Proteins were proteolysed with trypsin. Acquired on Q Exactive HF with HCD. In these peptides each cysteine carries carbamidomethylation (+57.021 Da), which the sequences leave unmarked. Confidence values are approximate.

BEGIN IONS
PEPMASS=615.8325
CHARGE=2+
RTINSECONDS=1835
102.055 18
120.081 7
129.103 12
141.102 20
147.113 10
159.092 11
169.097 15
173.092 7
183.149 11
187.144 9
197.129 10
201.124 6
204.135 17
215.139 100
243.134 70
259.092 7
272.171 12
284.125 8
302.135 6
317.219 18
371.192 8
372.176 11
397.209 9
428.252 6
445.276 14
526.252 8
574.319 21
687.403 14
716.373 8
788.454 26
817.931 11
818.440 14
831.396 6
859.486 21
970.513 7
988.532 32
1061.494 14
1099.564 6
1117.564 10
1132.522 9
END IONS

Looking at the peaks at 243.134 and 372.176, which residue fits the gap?
The difference is 129.042, which corresponds to glutamate (E), residue mass 129.043.

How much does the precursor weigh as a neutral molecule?
(m/z − 1.00728) × 2 = 1229.650 Da.

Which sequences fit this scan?
LEEATIEQLGK (0.99)

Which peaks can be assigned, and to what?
{"147.113": "y1", "204.135": "y2", "317.219": "y3", "445.276": "y4", "574.319": "y5", "687.403": "y6", "788.454": "y7", "859.486": "y8", "988.532": "y9", "1117.564": "y10", "243.134": "b2", "372.176": "b3", "129.103": "y1-H2O", "428.252": "y4-NH3", "970.513": "y9-H2O", "1099.564": "y10-H2O", "526.252": "b5-H2O", "215.139": "a2", "173.092": "internal-AT", "259.092": "internal-EE", "284.125": "internal-EAT-H2O", "302.135": "internal-EAT", "371.192": "internal-IEQ", "102.055": "immonium E"}

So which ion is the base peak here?
The peak at m/z 215.139 is the ion a2, which here means the first 2 residues (LE), charge 1+, minus CO.